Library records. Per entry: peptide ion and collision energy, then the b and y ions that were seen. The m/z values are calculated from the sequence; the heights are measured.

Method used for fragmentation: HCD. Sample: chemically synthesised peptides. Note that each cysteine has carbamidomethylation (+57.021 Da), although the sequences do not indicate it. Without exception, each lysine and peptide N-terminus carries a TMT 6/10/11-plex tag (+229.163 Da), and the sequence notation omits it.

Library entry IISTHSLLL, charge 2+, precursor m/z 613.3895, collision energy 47
132.102;20 y1
245.186;50 y2
343.254;539 b1
391.242;160 b5^2
434.758;190 b6^2
456.338;420 b2
543.370;699 b3
644.418;999 b4
781.477;20 b5

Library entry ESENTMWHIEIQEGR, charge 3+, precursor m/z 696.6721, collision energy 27
232.140;333 y2
489.242;111 y4
491.259;666 y8^2
584.299;333 y9^2
602.326;222 y5
622.782;999 b8^2
679.324;444 b9^2
689.330;111 b4
731.368;888 y6
743.845;333 b10^2
790.378;333 b5
844.452;777 y7
921.419;555 b6
928.938;111 b13^2
981.511;333 y8
1107.498;333 b7
1167.591;111 y9

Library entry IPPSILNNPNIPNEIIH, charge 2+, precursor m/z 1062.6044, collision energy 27
156.077;370 y1
269.161;290 y2
343.254;999 b1
382.245;80 y3
440.307;40 b2
511.287;30 y4
624.392;20 b4
625.330;10 y5
722.383;609 y6
737.476;50 b5
835.467;40 y7
850.560;50 b6
891.481;839 y16^2
949.510;10 y8
964.603;60 b7
1046.563;130 y9
1078.646;210 b8
1160.606;30 y10
1274.649;20 y11
1289.741;70 b10
1387.733;20 y12
1402.826;400 b11
1742.964;10 b14
1781.954;140 y16
1856.048;30 b15
1969.132;20 b16

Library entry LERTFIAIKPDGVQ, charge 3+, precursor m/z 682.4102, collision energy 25
147.076;428 y1
472.297;71 b2
495.303;143 b6^2
515.246;713 y5
530.821;143 b7^2
587.363;214 b8^2
765.992;999 b9^2
787.467;143 y12^2
872.032;71 b11^2
872.504;143 y6
900.543;71 b12^2
950.077;428 b13^2
1056.625;71 y8